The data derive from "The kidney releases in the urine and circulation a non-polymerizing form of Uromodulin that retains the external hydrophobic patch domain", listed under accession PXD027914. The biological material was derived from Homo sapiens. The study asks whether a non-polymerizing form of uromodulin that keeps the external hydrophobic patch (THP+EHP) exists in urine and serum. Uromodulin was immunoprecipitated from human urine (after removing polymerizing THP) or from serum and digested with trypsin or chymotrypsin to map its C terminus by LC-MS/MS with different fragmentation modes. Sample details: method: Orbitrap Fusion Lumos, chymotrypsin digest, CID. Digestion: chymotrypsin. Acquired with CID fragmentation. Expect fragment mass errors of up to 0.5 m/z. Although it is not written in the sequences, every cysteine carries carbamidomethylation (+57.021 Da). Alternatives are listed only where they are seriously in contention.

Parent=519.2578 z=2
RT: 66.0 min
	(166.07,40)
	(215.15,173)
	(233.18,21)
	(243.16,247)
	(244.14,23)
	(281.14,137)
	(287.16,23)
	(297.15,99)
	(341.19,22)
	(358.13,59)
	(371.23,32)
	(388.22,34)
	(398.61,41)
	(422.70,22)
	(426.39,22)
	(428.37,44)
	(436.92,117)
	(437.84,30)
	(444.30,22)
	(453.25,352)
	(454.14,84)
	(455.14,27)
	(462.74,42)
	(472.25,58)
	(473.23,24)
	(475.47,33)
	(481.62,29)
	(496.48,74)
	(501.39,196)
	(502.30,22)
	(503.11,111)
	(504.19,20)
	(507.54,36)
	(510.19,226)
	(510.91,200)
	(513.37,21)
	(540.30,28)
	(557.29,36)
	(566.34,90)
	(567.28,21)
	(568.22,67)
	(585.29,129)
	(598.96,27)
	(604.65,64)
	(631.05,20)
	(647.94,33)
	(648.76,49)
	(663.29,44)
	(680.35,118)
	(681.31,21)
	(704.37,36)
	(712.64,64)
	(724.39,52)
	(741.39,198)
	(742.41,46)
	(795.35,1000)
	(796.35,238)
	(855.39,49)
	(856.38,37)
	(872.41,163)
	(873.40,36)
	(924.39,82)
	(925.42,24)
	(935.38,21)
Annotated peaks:
* 166.07 = y(1)
* 297.15 = y(2)
* 453.25 = y(3)
* 566.34 = y(4)
* 680.35 = y(5)
* 795.35 = y(6)
* 924.39 = y(7)
* 462.74 = y(7)++
* 243.16 = b(2)
* 358.13 = b(3)
* 472.25 = b(4)
* 585.29 = b(5)
* 741.39 = b(6)
* 872.41 = b(7)
* 436.92 = b(7)++
* 663.29 = y(5)-NH3
* 568.22 = b(5)-NH3
* 724.39 = b(6)-NH3
* 855.39 = b(7)-NH3
* 215.15 = a(2)
* 557.29 = a(5)
* 510.19 = prec-H2O++
* 454.14 = y(3) 13C
* 473.23 = b(4) 13C
* 681.31 = y(5) 13C
* 742.41 = b(6) 13C
* 796.35 = y(6) 13C
* 873.40 = b(7) 13C
* 925.42 = y(7) 13C
Hits: {"LEDNIRMF": "confident, 99%"}
PTMs: none
Error: -0.1 ppm
Bonds covered: 7 of 7
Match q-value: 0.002
Protein's organism: Homo sapiens
Observed mass: 1036.501 Da
Residues whose order the peaks leave open: none